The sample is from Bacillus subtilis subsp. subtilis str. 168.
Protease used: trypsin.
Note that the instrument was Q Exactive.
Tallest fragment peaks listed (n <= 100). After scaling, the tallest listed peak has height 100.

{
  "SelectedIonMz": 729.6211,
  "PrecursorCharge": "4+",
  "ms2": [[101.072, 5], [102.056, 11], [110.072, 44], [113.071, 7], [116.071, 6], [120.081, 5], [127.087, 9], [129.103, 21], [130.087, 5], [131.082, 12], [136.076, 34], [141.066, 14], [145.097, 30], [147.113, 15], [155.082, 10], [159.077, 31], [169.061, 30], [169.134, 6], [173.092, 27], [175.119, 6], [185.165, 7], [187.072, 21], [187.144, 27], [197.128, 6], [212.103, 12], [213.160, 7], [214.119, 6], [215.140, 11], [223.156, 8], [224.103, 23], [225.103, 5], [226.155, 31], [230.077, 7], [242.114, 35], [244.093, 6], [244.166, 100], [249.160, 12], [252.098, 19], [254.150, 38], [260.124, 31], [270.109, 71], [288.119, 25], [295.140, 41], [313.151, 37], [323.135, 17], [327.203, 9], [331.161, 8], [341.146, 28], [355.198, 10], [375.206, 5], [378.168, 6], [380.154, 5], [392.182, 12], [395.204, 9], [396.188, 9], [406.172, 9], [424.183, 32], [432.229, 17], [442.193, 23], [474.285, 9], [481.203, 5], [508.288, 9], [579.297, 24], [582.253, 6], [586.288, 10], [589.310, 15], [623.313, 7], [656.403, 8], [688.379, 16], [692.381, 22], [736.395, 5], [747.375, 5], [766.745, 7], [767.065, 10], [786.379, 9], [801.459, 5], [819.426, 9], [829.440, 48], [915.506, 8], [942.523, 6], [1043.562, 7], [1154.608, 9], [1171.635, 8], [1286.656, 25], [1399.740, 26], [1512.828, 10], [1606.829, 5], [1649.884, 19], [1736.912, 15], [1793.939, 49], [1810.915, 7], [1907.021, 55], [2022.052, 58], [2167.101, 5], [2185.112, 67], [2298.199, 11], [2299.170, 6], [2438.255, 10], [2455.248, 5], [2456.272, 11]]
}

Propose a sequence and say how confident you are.
EGTATGTLYDLGSHIIDQTLHLFGMPK [0.99]

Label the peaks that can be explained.
101.072: immonium Q; 102.056: a1+; 110.072: immonium H; 120.081: immonium F; 129.103: y1-H2O+; 130.087: y1-NH3+; 136.076: immonium Y; 145.097: internal TA-CO; 147.113: y1+; 155.082: internal TA-H2O; 159.077: a2+; 169.061: b2-H2O+; 173.092: internal TA; 187.072: b2+; 187.144: internal TL-CO; 197.128: internal TL-H2O; 215.140: internal TL; 226.155: y2-H2O+; 244.093: internal DQ; 244.166: y2+; 260.124: a3+; 270.109: b3-H2O+; 288.119: b3+; 331.161: internal GTAT; 341.146: b4-H2O+; 375.206: y3+; 392.182: internal LYD; 395.204: internal LGSH; 432.229: y4+; 442.193: b5-H2O+; 579.297: y5+; 692.381: y6+; 766.745: y20+++; 819.426: y22+++; 829.440: y7+; 942.523: y8+; 1043.562: y9+; 1154.608: y10-NH3+; 1171.635: y10+; 1286.656: y11+; 1399.740: y12+; 1512.828: y13+; 1649.884: y14+; 1736.912: y15+; 1793.939: y16+; 1907.021: y17+; 2022.052: y18+; 2167.101: y19-H2O+; 2185.112: y19+; 2298.199: y20+; 2438.255: y22-H2O+; 2456.272: y22+

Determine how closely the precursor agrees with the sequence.
A theoretical m/z of 729.6206 puts the error at +0.6 ppm.

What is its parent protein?
scyllo-inositol 2-dehydrogenase (NADP(+)) IolW (iolW, O32223), residues 176 to 202.

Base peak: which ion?
The annotation at m/z 244.166 is y2+, which stands for the last 2 residues (PK), charge 1+.

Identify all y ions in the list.
y1, y2, y3, y4, y5, y6, y7, y8, y9, y10, y11, y12, y13, y14, y15, y16, y17, y18, y19, y20 and y22.